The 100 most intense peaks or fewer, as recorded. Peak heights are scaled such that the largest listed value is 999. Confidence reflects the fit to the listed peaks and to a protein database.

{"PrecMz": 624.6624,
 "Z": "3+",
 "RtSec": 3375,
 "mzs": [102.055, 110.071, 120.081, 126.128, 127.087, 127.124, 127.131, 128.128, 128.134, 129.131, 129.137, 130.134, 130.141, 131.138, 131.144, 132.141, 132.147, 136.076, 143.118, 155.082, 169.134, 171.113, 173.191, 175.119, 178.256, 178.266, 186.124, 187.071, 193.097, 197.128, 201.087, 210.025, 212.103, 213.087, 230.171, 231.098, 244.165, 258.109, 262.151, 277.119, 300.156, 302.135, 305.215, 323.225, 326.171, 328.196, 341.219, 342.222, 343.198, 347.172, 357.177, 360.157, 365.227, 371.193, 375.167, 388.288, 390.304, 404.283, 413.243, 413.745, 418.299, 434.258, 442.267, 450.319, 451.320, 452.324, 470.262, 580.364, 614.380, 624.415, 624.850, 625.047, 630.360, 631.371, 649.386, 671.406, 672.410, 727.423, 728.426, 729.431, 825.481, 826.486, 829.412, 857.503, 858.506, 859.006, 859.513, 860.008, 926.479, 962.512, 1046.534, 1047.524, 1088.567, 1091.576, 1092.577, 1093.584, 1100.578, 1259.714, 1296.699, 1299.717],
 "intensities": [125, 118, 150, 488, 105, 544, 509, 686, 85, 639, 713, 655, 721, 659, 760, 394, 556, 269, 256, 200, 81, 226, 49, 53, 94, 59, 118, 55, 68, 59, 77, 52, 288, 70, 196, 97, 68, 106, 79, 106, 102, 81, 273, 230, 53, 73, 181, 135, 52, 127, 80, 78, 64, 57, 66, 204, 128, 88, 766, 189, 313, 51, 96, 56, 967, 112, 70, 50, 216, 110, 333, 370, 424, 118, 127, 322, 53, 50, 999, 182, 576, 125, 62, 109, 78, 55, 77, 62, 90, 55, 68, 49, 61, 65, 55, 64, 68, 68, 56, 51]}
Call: VAEGIFETEAPGGYK(+304.21)
Estimated probability: 99%
Runners-up: none
Modified residues: a TMTpro tag on K15
Chemical formula: C79[13C]7H131N17[15N]2O27
Mass error: +0.9 ppm
Intensity explained: 73%
Bond coverage: 9 of 14
Peak assignments:
m/z 102.055: imm. E
m/z 120.081: imm. F
m/z 126.128: reporter
m/z 127.087: internal PG-CO
m/z 127.124: reporter
m/z 127.131: reporter
m/z 128.128: reporter
m/z 128.134: reporter
m/z 129.131: reporter
m/z 129.137: reporter
m/z 130.134: reporter
m/z 130.141: reporter
m/z 131.138: reporter
m/z 131.144: reporter
m/z 132.141: reporter
m/z 132.147: reporter
m/z 136.076: imm. Y
m/z 143.118: a2
m/z 155.082: internal PG
m/z 171.113: b2
m/z 187.071: internal EG
m/z 201.087: internal AE
m/z 212.103: internal PGG
m/z 213.087: internal ET-H2O
m/z 231.098: internal ET
m/z 258.109: internal AEG
m/z 277.119: internal FE
m/z 300.156: b3
m/z 302.135: internal TEA
m/z 305.215: tag ion
m/z 357.177: b4
m/z 371.193: internal AEGI
m/z 375.167: internal PGGY
m/z 413.243: y5++
m/z 413.745: y5++ 13C
m/z 442.267: a5
m/z 451.320: y1
m/z 452.324: y1 13C
m/z 470.262: b5
m/z 614.380: y2
m/z 671.406: y3
m/z 672.410: y3 13C
m/z 728.426: y4
m/z 729.431: y4 13C
m/z 825.481: y5
m/z 826.486: y5 13C
m/z 829.412: b8-H2O

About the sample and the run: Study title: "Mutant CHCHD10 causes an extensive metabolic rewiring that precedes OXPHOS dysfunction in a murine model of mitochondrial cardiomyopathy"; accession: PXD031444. Material from Mus musculus was analysed. Sample details: material: heart. Digestion protease: trypsin. The spectra come from Orbitrap Fusion Lumos, and fragmentation was by HCD.